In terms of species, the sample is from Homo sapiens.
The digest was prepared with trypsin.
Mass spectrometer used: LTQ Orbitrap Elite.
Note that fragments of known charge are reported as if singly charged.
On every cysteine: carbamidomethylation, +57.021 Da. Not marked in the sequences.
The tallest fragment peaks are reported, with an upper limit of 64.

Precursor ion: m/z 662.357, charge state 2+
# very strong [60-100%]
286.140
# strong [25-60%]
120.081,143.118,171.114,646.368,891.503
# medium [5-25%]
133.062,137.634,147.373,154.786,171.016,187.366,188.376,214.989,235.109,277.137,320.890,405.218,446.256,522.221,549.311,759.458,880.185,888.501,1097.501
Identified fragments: F immonium (120.081), y1 (133.062), a2 (143.118), b2 (171.114), b3 (286.140), y8(2+) (446.256), internal-PAIQHV (646.368), y8 (891.503)
Best hit: GLDFPAIQHVIN
Match confidence: 0.70